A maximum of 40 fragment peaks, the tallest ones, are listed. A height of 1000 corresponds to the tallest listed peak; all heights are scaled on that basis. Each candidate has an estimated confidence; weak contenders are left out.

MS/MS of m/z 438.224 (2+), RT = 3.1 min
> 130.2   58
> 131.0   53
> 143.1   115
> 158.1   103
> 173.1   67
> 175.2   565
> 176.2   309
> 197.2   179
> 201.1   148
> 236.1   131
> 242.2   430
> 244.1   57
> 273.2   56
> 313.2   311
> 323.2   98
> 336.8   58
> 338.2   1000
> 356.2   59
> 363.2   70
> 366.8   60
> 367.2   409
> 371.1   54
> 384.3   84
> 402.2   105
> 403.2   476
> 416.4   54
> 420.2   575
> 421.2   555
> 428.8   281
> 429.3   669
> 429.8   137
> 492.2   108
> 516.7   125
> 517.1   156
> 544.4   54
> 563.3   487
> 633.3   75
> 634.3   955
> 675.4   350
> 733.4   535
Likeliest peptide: AAVAAESEK
ID confidence: 0.99
Modified residues: none
Molecular formula: C36H62N10O15
Monoisotopic mass: 874.4396 Da
Intensity explained: 47%
Cleavages seen: 6 of 8
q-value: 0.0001
Taxon: Prymnesium parvum
Measured neutral mass: 874.433 Da
Order not fixed by the main ion series: S7-K9
Annotated peaks: 130.2 y1-NH3, 143.1 b2, 242.2 b3, 273.2 y5-H2O++, 313.2 b4, 356.2 a5, 363.2 y3, 367.2 y7++, 384.3 b5, 403.2 y8++, 429.3 p-H2O++, 492.2 y4, 563.3 y5, 634.3 y6, 733.4 y7

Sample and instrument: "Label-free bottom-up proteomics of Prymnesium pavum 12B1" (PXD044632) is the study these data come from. The biological source of the sample is Prymnesium parvum. Experimental condition: strain: 12B1; material: lyophilized cell pellet; extract: tryptic peptides (urea/SDS lysate). Enzyme used for proteolysis: trypsin. Acquisition details: instrument Orbitrap Fusion, fragmentation CID. Expect fragment mass errors of up to 0.5 m/z.